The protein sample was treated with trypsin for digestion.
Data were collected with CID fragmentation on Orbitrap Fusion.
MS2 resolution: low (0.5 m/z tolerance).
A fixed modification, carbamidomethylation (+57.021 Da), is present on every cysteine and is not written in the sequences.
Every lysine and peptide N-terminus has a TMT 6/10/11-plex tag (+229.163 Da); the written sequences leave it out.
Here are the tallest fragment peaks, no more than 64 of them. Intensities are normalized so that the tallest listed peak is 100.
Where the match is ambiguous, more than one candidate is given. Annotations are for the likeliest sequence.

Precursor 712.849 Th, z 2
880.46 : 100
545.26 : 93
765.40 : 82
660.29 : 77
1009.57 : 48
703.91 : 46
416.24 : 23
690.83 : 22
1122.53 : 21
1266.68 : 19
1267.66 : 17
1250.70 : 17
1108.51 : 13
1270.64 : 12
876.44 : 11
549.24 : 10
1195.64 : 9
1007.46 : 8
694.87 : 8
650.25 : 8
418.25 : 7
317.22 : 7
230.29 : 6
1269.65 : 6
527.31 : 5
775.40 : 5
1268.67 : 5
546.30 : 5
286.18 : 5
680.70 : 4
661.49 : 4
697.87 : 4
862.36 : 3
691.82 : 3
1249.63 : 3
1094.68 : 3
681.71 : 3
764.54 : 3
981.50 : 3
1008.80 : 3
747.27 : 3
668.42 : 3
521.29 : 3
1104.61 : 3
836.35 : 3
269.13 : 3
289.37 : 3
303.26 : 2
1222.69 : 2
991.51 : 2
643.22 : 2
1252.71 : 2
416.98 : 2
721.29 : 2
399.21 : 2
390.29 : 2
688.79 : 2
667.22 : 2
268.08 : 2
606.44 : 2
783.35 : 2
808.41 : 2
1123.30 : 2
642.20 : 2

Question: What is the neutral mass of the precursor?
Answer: Computed: 1423.683 Da. Method: (m/z − 1.00728) × 2.

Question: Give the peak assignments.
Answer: b6 at 880.46 | y4 at 545.26 | b5 at 765.40 | y5 at 660.29 | b7 at 1009.57 | prec-H2O²⁺ at 703.91 | y3 at 416.24 | b8 at 1122.53 | b9 at 1250.70 | y9 at 1108.51 | y7 at 876.44 | b3 at 549.24 | y8 at 1007.46 | b4 at 650.25 | b2 at 418.25 | b1 at 317.22 | y4-H2O at 527.31 | y6 at 775.40 | y4 iso1 at 546.30 | y2-NH3 at 286.18 | b6-H2O at 862.36 | a7 at 981.50 | b5-H2O at 747.27 | a3 at 521.29 | b8-H2O at 1104.61 | a1 at 289.37 | y2 at 303.26 | a9 at 1222.69 | b7-H2O at 991.51 | y5-NH3 at 643.22 | y3-NH3 at 399.21 | a2 at 390.29

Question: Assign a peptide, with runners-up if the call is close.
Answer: STMTDDEIQR (confidence 0.99)

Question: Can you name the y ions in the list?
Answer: y2, y3, y4, y5, y6, y7, y8 and y9.

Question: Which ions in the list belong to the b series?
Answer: b1, b2, b3, b4, b5, b6, b7, b8 and b9.

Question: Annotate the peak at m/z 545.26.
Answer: The ion observed at m/z 545.26 is y4. It represents the last 4 residues (EIQR), charge 1+.

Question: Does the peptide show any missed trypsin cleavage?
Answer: Zero missed sites.